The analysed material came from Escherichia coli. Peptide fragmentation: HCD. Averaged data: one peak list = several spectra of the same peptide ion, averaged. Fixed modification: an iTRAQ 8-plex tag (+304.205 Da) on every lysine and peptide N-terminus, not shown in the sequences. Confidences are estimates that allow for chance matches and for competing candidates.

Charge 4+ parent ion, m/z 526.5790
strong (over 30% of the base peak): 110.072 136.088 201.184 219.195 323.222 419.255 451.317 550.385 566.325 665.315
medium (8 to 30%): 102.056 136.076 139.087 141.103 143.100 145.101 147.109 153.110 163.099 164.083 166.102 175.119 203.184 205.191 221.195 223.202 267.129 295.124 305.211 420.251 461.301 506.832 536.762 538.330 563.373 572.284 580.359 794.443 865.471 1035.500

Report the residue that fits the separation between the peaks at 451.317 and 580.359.
They sit 129.042 apart, and that matches glutamate (E) (residue mass 129.043).

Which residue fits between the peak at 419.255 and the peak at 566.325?
Gap 147.070: phenylalanine (F), residue mass 147.068.

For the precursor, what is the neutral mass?
With 1.00728 as the proton mass, (m/z − 1.00728) × 4 = 2102.287 Da.

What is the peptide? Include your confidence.
1) NFIDAIIKEK, firm, 99%

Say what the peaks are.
{"451.317": "y1+", "419.255": "b1+", "566.325": "b2+", "305.211": "intact tag", "538.330": "a2+", "794.443": "b4+", "506.832": "y3++", "865.471": "b5+", "580.359": "y2+", "102.056": "imm(E)", "563.373": "y4++"}

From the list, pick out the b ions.
b1, b2, b4 and b5.

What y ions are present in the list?
y1, y2, y3 and y4.

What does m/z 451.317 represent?
What appears at m/z 451.317 is y1+, namely the last residue (K), charge 1+.

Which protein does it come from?
Trigger factor (tig, P0A850), residues 74 to 83.